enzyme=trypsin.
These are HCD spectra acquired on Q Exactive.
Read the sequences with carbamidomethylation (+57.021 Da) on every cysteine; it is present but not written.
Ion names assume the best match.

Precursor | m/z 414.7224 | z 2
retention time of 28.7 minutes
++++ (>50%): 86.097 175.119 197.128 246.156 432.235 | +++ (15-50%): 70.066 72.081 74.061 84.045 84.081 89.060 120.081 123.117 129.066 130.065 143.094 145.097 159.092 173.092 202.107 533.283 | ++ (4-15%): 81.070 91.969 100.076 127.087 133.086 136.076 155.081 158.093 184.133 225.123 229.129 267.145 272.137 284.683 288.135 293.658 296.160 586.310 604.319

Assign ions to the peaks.
175.119 is y1 | 246.156 is y2 | 432.235 is y3 | 533.283 is y4 | 267.145 is y4^2+ | 604.319 is y5 | 225.123 is b2 | 296.160 is b3 | 158.093 is y1-NH3 | 229.129 is y2-NH3 | 586.310 is y5-H2O | 293.658 is y5-H2O^2+ | 84.045 is a1 | 197.128 is a2 | 145.097 is int(AT-CO) | 155.081 is int(AT-H2O) | 173.092 is int(AT) | 288.135 is int(TW) | 74.061 is immonium T | 86.097 is immonium L/I | 159.092 is immonium W

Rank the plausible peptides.
  (pyro)-QIATWAR	99%

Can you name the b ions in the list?
b2 and b3.

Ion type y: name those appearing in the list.
y1, y2, y3, y4 and y5.

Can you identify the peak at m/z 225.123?
For m/z 225.123, the assignment is b2: the first 2 residues (QI), charge 1+.